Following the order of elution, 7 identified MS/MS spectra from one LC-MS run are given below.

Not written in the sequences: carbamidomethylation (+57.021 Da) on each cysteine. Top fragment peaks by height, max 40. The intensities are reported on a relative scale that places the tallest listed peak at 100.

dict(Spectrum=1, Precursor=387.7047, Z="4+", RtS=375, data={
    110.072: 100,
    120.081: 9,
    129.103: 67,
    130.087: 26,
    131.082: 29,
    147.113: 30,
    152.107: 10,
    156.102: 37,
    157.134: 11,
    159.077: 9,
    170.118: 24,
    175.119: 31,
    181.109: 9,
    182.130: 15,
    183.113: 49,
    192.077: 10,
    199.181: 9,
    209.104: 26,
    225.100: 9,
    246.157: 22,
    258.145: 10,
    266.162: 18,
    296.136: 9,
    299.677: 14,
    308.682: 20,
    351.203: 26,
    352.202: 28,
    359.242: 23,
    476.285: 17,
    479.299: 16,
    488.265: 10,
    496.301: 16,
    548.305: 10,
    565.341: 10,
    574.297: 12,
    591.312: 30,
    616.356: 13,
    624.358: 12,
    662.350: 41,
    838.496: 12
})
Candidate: QVEESHK[hydroxyisobutyryl]QHLAR [85%]
Interpreted peaks: {"imm(H)": 110.072, "y1": 175.119, "y2": 246.157, "y3": 359.242, "y4": 496.301, "y5": 624.358, "y6": 838.496}

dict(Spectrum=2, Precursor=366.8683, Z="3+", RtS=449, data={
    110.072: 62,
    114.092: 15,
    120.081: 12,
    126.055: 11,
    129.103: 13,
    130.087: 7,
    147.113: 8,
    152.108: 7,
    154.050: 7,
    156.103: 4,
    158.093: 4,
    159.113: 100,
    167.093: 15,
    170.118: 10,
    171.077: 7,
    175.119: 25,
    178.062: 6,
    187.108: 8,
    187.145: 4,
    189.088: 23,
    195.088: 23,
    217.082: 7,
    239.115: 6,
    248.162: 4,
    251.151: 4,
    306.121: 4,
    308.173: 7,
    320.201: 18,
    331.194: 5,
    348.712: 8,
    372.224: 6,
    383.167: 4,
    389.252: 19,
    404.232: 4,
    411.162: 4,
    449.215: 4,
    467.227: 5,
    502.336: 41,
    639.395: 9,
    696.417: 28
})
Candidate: SVSEGHLK[hydroxyisobutyryl]R [90%]
Interpreted peaks: {"imm(H)": 110.072, "y1-NH3": 158.093, "a2": 159.113, "internal-GH-CO": 167.093, "y1": 175.119, "b2": 187.108, "internal-SE-CO": 189.088, "internal-GH": 195.088, "internal-SE": 217.082, "internal-HL": 251.151, "internal-GHL": 308.173, "y4++": 320.201, "y5++": 348.712, "y2-NH3": 372.224, "y2": 389.252, "y6-H2O++": 404.232, "internal-SEGH": 411.162, "y3": 502.336, "y4": 639.395, "y5": 696.417}

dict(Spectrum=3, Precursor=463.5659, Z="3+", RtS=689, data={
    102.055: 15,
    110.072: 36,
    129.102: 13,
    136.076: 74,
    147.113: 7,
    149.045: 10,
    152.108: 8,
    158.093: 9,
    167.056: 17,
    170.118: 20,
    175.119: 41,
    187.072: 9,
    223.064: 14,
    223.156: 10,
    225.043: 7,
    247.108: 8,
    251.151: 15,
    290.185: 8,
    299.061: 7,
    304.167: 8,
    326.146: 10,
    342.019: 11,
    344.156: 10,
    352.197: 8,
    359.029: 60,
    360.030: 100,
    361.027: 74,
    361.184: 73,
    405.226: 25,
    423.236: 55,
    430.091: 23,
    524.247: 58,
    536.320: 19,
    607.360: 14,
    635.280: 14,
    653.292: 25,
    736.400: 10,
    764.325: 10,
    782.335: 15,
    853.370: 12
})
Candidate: AK[hydroxyisobutyryl]HLAEEYGER [90%]
Interpreted peaks: {"imm(E)": 102.055, "imm(H)": 110.072, "imm(Y)": 136.076, "y1-NH3": 158.093, "y1": 175.119, "internal-GE": 187.072, "internal-HL-CO": 223.156, "internal-HL": 251.151, "y3-NH3": 344.156, "internal-K[hydroxyisobutyryl]H": 352.197, "y3": 361.184, "b3-H2O": 405.226, "b3": 423.236, "y4": 524.247, "b4": 536.320, "b5": 607.360, "y5-H2O": 635.280, "y5": 653.292, "b6": 736.400, "y6-H2O": 764.325, "y6": 782.335, "y7": 853.370}

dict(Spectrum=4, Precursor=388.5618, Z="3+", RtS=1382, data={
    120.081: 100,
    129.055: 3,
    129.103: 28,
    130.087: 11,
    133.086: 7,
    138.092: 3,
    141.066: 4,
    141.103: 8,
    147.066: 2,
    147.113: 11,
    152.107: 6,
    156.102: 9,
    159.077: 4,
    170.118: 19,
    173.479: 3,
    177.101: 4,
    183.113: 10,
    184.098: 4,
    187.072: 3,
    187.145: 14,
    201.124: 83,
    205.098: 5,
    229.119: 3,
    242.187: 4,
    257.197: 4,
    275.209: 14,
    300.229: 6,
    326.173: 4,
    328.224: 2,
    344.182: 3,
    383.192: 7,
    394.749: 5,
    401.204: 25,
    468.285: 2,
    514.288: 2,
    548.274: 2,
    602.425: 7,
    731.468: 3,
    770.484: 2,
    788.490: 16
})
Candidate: DLFGEK[hydroxyisobutyryl]IKK [90%]
Interpreted peaks: {"imm(F)": 120.081, "y1-H2O": 129.103, "y1-NH3": 130.087, "y1": 147.113, "internal-GE-CO": 159.077, "internal-GE": 187.072, "a2": 201.124, "internal-FG": 205.098, "b2": 229.119, "internal-IK": 242.187, "y2-H2O": 257.197, "y2": 275.209, "internal-K[hydroxyisobutyryl]I-CO": 300.229, "internal-EK[hydroxyisobutyryl]-H2O": 326.173, "internal-K[hydroxyisobutyryl]I": 328.224, "internal-EK[hydroxyisobutyryl]": 344.182, "internal-GEK[hydroxyisobutyryl]-H2O": 383.192, "y6++": 394.749, "internal-GEK[hydroxyisobutyryl]": 401.204, "y7++": 468.285, "internal-GEK[hydroxyisobutyryl]I": 514.288, "internal-FGEK[hydroxyisobutyryl]": 548.274, "y4": 602.425, "y5": 731.468, "y6-H2O": 770.484, "y6": 788.490}

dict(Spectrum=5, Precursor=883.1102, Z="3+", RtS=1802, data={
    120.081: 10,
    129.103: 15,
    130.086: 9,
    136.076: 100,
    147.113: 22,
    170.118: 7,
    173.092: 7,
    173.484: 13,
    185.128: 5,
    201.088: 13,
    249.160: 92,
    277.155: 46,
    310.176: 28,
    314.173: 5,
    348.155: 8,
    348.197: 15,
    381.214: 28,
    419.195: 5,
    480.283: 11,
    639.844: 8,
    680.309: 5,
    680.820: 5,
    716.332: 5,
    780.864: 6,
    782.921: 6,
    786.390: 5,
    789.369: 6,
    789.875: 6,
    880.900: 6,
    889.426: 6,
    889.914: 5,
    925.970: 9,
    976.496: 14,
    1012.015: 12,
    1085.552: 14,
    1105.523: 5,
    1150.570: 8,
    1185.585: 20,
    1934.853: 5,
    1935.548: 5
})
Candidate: YLAEFATGNDRK[hydroxyisobutyryl]EAAENSLVAYK as its M+1 isotope [90%]
Interpreted peaks: {"imm(F)": 120.081, "y1-H2O": 129.103, "y1-NH3": 130.086, "imm(Y)": 136.076, "y1": 147.113, "internal-AT": 173.092, "internal-LA": 185.128, "internal-AE": 201.088, "a2": 249.160, "b2": 277.155, "y2": 310.176, "internal-LAE": 314.173, "internal-AEF": 348.155, "b3": 348.197, "y3": 381.214, "internal-AEFA": 419.195, "y4": 480.283, "y13++": 782.921, "y16++": 925.970, "y17++": 976.496, "y18++": 1012.015, "y19++": 1085.552, "y21++": 1185.585}

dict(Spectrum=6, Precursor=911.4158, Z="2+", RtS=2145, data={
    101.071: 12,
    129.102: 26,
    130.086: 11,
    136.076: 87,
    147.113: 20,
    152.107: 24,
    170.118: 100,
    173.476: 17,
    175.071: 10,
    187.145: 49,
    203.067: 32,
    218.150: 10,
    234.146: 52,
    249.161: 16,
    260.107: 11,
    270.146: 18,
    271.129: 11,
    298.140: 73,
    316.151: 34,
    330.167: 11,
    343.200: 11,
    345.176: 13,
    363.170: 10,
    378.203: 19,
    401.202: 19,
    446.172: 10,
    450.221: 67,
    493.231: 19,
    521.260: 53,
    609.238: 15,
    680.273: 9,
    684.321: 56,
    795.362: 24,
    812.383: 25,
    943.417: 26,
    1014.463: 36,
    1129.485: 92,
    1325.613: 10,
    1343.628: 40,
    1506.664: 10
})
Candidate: DSLYK[Butyryl]DAM[Oxidation]QYASESK [90%]
Interpreted peaks: {"imm(Q)": 101.071, "y1-H2O": 129.102, "y1-NH3": 130.086, "imm(Y)": 136.076, "y1": 147.113, "a2": 175.071, "b2": 203.067, "y2": 234.146, "b3-H2O": 298.140, "b3": 316.151, "y3-H2O": 345.176, "internal-QYA": 363.170, "y4": 450.221, "y5": 521.260, "y6": 684.321, "y7": 812.383, "y11-H2O": 1325.613, "y11": 1343.628}

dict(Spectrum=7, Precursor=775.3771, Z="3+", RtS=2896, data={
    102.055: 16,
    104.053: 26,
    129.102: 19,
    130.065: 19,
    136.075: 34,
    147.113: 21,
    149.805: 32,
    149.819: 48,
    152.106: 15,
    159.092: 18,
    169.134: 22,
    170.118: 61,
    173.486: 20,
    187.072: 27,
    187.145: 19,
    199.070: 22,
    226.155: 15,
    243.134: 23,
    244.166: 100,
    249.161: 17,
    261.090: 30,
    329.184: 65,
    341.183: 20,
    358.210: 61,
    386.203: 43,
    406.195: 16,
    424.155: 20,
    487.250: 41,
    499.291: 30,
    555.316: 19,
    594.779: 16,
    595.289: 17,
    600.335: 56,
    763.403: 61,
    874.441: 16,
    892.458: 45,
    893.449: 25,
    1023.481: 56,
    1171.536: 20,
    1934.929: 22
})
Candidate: NK[hydroxyisobutyryl]GITWGEDTLMEYLENPK [90%]
Interpreted peaks: {"imm(E)": 102.055, "imm(M)": 104.053, "y1-H2O": 129.102, "imm(Y)": 136.075, "y1": 147.113, "imm(W)": 159.092, "internal-GE": 187.072, "y2-H2O": 226.155, "internal-LE": 243.134, "y2": 244.166, "internal-ME": 261.090, "b2": 329.184, "y3-NH3": 341.183, "y3": 358.210, "b3": 386.203, "internal-EYL": 406.195, "internal-MEY": 424.155, "y4": 487.250, "b4": 499.291, "b10++": 594.779, "b5": 600.335, "y6": 763.403, "y7-H2O": 874.441, "y7": 892.458, "y8": 1023.481, "b10-NH3": 1171.536}

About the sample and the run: The sample was sourced from Mus musculus. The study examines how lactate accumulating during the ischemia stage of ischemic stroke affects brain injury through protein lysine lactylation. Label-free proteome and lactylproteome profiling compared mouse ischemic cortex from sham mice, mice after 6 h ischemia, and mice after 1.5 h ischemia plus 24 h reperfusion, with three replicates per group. Brain tissue lysed in 8 M urea, reduced, alkylated, trypsin digested; lactylpeptides enriched with pan anti-lactyllysine antibody beads; nanoLC (EASY-nLC 1000, 15 cm C18) on Q Exactive Plus, DDA top 12. Digested with trypsin. MS2 spectra: HCD, acquired on Q Exactive Plus.